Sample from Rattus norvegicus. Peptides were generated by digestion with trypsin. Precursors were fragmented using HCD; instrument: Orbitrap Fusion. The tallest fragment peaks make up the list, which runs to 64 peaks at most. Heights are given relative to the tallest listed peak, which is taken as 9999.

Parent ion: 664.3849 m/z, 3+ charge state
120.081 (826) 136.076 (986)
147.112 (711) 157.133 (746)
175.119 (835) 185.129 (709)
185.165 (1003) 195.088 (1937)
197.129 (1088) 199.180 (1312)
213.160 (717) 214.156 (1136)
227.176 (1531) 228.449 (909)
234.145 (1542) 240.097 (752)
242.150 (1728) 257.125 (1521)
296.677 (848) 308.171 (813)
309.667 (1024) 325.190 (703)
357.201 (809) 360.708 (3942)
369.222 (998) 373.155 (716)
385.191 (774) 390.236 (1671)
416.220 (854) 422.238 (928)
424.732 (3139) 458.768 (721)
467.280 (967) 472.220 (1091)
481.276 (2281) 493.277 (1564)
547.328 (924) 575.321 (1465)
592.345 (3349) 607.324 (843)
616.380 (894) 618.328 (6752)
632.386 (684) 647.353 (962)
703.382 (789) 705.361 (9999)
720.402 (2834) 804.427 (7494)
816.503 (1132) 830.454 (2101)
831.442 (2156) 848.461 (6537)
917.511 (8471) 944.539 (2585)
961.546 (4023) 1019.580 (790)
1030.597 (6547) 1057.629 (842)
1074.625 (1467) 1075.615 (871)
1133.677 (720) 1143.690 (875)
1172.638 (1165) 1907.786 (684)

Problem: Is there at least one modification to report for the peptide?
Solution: Nope.

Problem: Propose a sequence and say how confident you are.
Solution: QLGPPVQQIILVSPMGVSK
Reliability: high, 99%

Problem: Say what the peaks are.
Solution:
147.11  y1
185.17  LV-CO internal
197.13  PV internal
199.18  II-CO internal
213.16  LV internal
214.16  a2
227.18  II internal
234.15  y2
242.15  b2
257.13  QQ internal
309.67  y6++
373.16  SPMG internal
385.19  PMGV internal
390.24  y4
422.24  PPVQ internal
472.22  PMGVS internal
493.28  b5
575.32  b6-NH3
592.35  b6
618.33  y6
703.38  b7-NH3
705.36  y7
720.40  b7
804.43  y8
830.45  b8-H2O
831.44  b8-NH3
848.46  b8
917.51  y9
961.55  b9
1030.60  y10
1074.63  b10
1143.69  y11

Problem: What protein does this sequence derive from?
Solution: General vesicular transport factor p115 (Uso1, P41542), residues 152 to 170.

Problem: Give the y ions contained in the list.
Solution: y1, y2, y4, y6, y7, y8, y9, y10 and y11.

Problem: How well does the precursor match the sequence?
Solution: By calculation the m/z is 664.3834, which means an error of +2.2 ppm.